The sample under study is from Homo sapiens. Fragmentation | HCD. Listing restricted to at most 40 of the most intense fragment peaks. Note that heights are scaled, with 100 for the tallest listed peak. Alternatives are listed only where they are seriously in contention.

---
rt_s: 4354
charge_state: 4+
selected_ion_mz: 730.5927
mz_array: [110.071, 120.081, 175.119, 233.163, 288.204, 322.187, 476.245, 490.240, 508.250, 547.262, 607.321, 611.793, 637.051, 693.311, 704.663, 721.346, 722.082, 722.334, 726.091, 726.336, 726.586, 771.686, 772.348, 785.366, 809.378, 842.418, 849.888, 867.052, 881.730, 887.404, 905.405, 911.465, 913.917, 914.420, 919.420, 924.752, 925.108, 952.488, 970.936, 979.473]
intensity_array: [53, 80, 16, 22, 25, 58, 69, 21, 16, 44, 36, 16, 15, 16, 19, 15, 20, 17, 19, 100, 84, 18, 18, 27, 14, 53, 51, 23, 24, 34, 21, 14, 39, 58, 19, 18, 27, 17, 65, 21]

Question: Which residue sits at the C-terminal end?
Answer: Arginine, symbol R.

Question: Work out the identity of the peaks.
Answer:
175.119 y1
322.187 y2
508.250 y4
607.321 y5
809.378 y7
785.366 y13(2+)
849.888 y14(2+)
913.917 y15(2+)
970.936 y16(2+)
693.311 y17(3+)
924.752 y22(3+)
842.418 b6
979.473 b7
490.240 b7(2+)
547.262 b8(2+)
771.686 b18(3+)
905.405 y15-NH3(2+)
233.163 a2
726.091 precursor-H2O(4+)
726.336 precursor-NH3(4+)
110.071 immonium H
120.081 immonium F
726.586 precursor-NH3(4+) M+1
914.420 y15(2+) M+1

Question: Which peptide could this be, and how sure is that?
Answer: FLDRYFHNQEENVRFDSDVGEFR (99%)

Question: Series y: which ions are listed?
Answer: y1, y2, y4, y5, y7, y13, y14, y15, y16, y17 and y22.

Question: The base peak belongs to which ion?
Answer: The peak at m/z 726.336 comes from precursor-NH3(4+), that is, the whole peptide after loss of ammonia.